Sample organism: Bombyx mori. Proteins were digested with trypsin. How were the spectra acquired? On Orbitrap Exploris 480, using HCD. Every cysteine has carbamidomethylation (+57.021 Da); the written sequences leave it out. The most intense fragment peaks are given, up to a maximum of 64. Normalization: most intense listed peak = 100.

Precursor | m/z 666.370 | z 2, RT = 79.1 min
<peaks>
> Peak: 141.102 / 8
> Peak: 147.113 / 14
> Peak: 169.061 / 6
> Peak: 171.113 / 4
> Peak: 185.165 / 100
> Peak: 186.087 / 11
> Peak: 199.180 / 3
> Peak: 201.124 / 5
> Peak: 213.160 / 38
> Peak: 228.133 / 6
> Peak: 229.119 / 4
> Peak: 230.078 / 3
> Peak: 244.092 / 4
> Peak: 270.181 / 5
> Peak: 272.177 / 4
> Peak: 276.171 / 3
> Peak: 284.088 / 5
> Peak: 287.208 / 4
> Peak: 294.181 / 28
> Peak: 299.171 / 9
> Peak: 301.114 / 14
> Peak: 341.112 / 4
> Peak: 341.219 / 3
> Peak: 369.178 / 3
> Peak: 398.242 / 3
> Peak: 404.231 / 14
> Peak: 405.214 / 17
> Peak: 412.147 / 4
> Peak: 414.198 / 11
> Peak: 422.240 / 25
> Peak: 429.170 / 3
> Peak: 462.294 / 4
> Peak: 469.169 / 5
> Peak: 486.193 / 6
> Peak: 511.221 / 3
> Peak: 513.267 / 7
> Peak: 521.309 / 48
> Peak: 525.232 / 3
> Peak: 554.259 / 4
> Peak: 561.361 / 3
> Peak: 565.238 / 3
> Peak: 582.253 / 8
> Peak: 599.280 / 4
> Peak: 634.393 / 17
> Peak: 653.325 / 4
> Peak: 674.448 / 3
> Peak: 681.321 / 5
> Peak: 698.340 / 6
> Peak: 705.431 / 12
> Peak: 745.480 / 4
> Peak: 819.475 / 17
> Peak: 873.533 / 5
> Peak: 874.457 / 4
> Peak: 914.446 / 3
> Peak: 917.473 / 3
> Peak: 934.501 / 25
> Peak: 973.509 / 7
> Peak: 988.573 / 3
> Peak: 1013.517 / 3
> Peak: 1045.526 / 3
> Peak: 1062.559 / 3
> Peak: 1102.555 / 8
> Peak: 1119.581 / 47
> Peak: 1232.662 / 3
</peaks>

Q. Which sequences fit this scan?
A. {"VLGQDNAIVQFK": "confident, 99%"}

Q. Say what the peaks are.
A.
mz,ion
185.17,a2
521.31,y4
1119.58,y10
213.16,b2
294.18,y2
934.50,y8
422.24,y3
634.39,y5
405.21,y3-NH3
819.48,y7
301.11,internal GQD
147.11,y1
404.23,y3-H2O
705.43,y6
186.09,internal GQ
414.20,internal LGQD
299.17,internal LGQ
1102.56,y10-NH3
513.27,b5
228.13,internal VQ
270.18,b3
681.32,b7-NH3
171.11,internal LG
244.09,internal QD
1062.56,y9
230.08,internal DN
1232.66,y11
398.24,b4
1045.53,y9-NH3
341.22,internal IVQ
429.17,internal QDNA
276.17,y2-H2O
917.47,y8-NH3

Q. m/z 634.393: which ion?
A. The ion observed at m/z 634.393 is y5. It represents the last 5 residues (IVQFK), charge 1+.

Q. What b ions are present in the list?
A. b2, b3, b4 and b5.

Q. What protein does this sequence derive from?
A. Small ubiquitin-related modifier (Smt3, Q2VEW6), residues 16 to 27.

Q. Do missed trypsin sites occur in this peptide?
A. Count: 0.